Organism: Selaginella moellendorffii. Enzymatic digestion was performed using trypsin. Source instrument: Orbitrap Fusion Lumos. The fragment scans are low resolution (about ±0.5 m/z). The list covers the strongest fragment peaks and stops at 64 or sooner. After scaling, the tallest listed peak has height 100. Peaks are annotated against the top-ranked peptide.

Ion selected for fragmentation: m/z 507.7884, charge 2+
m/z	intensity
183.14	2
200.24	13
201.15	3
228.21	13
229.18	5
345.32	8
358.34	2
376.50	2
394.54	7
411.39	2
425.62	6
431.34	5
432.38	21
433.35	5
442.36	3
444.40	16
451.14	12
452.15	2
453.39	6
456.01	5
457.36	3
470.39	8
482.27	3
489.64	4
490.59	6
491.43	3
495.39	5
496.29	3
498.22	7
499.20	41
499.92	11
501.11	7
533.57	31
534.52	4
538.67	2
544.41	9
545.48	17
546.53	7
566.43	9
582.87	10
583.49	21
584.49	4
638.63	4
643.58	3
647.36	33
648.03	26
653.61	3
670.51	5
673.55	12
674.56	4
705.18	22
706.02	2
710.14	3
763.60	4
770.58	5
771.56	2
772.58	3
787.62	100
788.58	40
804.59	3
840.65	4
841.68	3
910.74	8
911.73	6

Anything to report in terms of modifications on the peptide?
No, there is none to report.

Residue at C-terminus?
R (arginine).

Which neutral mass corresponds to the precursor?
Using (m/z − 1.00728) × 2, the mass is 1013.562 Da.

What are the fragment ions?
* 345.32 = y3
* 432.38 = y4
* 545.48 = y5
* 673.55 = y6
* 787.62 = y7
* 451.14 = y8++
* 228.21 = b2
* 470.39 = b4
* 583.49 = b5
* 670.51 = b6
* 840.65 = b8
* 770.58 = y7-NH3
* 453.39 = b4-NH3
* 566.43 = b5-NH3
* 200.24 = a2
* 499.20 = parent-H2O++
* 433.35 = y4 isotope
* 546.53 = y5 isotope
* 584.49 = b5 isotope
* 674.56 = y6 isotope
* 771.56 = y7-NH3 isotope
* 788.58 = y7 isotope

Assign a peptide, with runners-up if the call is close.
NINQISGLR
Match confidence: 0.99

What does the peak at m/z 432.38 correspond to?
The peak at m/z 432.38 is the ion y4, which here means the last 4 residues (SGLR), charge 1+.

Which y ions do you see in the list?
y3, y4, y5, y6, y7 and y8.